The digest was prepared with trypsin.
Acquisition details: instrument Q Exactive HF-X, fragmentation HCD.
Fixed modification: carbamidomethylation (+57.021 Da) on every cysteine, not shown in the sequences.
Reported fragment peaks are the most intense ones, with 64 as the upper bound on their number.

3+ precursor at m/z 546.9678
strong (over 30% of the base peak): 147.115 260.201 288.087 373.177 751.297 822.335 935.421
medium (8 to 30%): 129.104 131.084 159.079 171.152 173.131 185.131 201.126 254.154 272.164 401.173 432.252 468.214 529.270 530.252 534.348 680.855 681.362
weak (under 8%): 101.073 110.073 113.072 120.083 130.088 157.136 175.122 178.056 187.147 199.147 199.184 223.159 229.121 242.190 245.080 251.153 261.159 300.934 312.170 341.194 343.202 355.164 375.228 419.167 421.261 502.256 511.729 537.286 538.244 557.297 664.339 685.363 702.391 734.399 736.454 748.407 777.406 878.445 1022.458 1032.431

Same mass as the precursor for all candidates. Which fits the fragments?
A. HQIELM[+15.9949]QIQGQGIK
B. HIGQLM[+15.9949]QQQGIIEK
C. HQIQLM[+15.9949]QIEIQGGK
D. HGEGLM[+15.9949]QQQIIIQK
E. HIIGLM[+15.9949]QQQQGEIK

E

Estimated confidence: 0.99
Marked peaks: [(260.201, "y2"), (147.115, "y1"), (129.104, "y1-H2O"), (534.348, "b5"), (130.088, "y1-NH3"), (242.190, "y2-H2O"), (110.073, "Imm-H"), (702.391, "y6"), (341.194, "b6++"), (685.363, "y6-NH3"), (223.159, "a2"), (101.073, "Imm-Q"), (421.261, "b4"), (251.153, "b2"), (557.297, "y5-NH3")]